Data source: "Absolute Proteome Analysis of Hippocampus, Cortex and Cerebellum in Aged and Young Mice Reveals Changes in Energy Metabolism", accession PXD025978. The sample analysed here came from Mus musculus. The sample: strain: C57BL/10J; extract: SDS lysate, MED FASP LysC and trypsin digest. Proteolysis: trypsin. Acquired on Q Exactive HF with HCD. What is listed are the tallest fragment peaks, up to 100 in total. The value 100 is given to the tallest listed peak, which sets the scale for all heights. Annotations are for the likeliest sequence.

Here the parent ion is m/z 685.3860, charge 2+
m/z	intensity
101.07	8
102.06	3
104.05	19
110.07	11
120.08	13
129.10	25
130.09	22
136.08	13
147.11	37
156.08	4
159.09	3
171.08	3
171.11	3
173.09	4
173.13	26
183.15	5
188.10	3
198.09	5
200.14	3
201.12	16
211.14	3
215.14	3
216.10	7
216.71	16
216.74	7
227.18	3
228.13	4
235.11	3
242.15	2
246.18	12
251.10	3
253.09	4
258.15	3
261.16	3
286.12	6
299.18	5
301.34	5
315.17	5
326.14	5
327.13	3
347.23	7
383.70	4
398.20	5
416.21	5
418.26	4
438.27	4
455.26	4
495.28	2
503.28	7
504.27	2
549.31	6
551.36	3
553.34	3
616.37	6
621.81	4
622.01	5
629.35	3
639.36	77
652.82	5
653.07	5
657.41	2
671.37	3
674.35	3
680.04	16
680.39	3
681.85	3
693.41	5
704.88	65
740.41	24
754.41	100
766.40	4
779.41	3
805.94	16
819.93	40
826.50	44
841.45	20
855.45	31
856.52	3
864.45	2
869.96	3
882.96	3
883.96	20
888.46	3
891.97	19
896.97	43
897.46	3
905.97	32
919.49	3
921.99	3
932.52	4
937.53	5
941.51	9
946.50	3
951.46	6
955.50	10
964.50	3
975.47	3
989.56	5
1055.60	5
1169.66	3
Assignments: Imm-Q = 101.07, Imm-E = 102.06, y1-18 = 129.10, y1-17 = 130.09, y1 = 147.11, a2 = 173.13, b2 = 201.12, y2-18 = 258.15, b3 = 315.17, b4-18 = 398.20, b4 = 416.21, int PILN = 438.27, y4 = 503.28, int PILNL = 551.36, y5 = 616.37, int PILNLE = 680.39, b7 = 754.41, y7 = 826.50, y8-17 = 937.53, b9-17 = 964.50, y9 = 1055.60, y10 = 1169.66
Rank 1: SLNTQPILNLEK - 99%
Modifications: none
Theoretical neutral mass: 1368.7613 Da
Precursor error: -2.8 ppm
Intensity explained: 32%
From protein: MAP kinase-activating death domain protein (Madd, Q80U28)
Taxon: Mus musculus
Measured neutral mass: 1368.757 Da